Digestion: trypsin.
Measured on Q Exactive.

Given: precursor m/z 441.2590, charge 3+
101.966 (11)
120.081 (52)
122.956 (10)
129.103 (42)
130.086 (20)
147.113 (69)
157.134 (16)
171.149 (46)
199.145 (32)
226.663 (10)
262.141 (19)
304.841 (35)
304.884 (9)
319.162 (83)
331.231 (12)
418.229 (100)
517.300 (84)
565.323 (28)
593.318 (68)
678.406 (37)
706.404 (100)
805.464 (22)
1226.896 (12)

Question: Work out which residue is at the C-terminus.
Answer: Lysine, i.e. K.

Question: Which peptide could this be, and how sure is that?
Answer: {"FRFAALVVVGDK": "secure"}

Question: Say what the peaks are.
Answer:
- 120.081: imm. F
- 129.103: y1-H2O
- 130.086: y1-NH3
- 147.113: y1
- 171.149: int(VV-CO)
- 199.145: int(VV)
- 262.141: y2
- 319.162: y3
- 418.229: y4
- 517.300: y5
- 565.323: a5
- 593.318: b5
- 678.406: a6
- 706.404: b6
- 805.464: b7